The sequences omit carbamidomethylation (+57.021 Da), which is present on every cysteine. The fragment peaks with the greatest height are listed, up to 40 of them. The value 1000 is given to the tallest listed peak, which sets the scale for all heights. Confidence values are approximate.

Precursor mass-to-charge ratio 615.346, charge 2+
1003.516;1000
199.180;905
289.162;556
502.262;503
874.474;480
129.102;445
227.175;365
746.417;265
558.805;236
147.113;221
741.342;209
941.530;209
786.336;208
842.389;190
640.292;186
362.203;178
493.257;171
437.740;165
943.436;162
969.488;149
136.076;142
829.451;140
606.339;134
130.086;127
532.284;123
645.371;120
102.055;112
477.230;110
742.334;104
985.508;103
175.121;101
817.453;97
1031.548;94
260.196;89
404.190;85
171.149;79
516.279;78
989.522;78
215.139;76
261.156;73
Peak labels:
y1 +R 175.121
y2 +N 289.162
y3 +D 404.190
y4 +K 532.284
y5 +L 645.371
y6 +T 746.417
y7 +A 817.453
y8 +G 874.474
y8++ 437.740
y9 +E 1003.516
y9++ 502.262
y10++ +I 558.805
b2 +LI 227.175
b9 941.530
y9-H2O 985.508
y9-H2O++ 493.257
a2 199.180
p-H2O++ 606.339
internal TL 215.139
immonium E 102.055
Ranked matches:
1. LIEGATLKDNR (99%)
PTMs: none; Chemical formula: C52H92N16O18; Share of listed intensity explained: 65%; Bond coverage: 10 of 10; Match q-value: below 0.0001; Neutral mass: 1228.677 Da; Order not fixed by the main ion series: none
Probable second peptide in the scan: DNNKGQELTTTYDTGGK/3 at m/z 614.62, with y1 147.113, y3 261.156, y4 362.203, y5 477.230, y6 640.292, y7 741.342, b7 786.336, y8 842.389, y9 943.436

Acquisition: For digestion, trypsin was used. The measurements used Orbitrap Exploris 480 as the mass spectrometer and HCD for fragmentation.